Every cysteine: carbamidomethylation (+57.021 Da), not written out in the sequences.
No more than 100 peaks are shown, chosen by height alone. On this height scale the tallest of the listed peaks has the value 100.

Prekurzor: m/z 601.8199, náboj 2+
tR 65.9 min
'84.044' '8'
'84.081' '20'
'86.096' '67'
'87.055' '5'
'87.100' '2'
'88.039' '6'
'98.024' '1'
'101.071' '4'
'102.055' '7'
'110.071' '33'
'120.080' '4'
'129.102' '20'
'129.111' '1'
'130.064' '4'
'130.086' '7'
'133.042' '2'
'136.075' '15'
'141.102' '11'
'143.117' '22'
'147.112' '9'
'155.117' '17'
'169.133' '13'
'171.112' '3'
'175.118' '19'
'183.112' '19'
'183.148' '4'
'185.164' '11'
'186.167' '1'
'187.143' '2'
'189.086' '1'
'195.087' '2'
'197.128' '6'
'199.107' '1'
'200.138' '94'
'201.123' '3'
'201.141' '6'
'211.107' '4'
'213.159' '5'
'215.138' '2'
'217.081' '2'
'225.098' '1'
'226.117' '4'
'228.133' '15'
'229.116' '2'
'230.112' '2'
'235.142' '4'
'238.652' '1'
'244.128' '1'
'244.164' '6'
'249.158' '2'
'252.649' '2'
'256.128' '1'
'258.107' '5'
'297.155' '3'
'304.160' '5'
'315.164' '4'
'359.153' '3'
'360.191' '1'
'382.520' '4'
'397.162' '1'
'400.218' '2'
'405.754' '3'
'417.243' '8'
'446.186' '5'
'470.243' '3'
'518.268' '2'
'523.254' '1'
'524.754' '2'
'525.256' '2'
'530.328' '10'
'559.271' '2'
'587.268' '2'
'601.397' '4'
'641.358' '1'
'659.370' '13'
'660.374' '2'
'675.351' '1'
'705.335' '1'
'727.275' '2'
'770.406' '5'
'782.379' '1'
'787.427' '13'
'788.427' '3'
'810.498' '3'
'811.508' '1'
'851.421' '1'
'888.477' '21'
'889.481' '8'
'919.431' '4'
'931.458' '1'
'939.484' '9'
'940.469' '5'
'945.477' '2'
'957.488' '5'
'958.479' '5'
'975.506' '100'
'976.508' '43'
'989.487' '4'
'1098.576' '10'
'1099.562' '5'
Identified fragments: 975.506: y8 | 200.138: a2 | 86.096: imm(L/I) | 976.508: y8 isotope | 888.477: y7 | 183.112: int. IS-H2O | 175.118: y1 | 228.133: b2 | 787.427: y6 | 659.370: y5 | 530.328: y4 | 417.243: y3 | 889.481: y7 isotope | 84.044: imm(E-H2O) | 102.055: imm(E) | 201.141: a2 isotope | 446.186: int. STQE | 958.479: y8-NH3 | 304.160: y2 | 87.055: a1 | 957.488: y8-H2O | 770.406: y6-NH3 | 258.107: int. QE | 101.071: imm(Q) | 211.107: b2-NH3 | 315.164: b3 | 359.153: int. TQE | 788.427: y6 isotope | 297.155: b3-H2O | 201.123: int. IS | 400.218: y3-NH3 | 230.112: int. TQ | 87.100: imm(L/I) isotope | 660.374: y5 isotope | 189.086: int. ST | 129.111: imm(R) | 641.358: y5-H2O
Hits:
1. NISTQEILER, 99%
Mods: none | Formula: C50H87N15O19 | Precursor error: -4.2 ppm | Explained intensity: 62% | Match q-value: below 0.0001 | Taxon: Mytilus edulis | Stretches of unproven order: N1-I2

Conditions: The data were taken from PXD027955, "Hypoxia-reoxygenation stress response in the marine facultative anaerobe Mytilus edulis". The sample under study is from Mytilus edulis. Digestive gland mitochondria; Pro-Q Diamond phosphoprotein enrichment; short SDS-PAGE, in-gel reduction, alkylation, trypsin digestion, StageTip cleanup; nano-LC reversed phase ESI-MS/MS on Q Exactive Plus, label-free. Conditions of this sample: material: digestive gland mitochondria; extract: phosphoprotein enrichment; treatment: normoxic control. The proteins underwent trypsin digestion.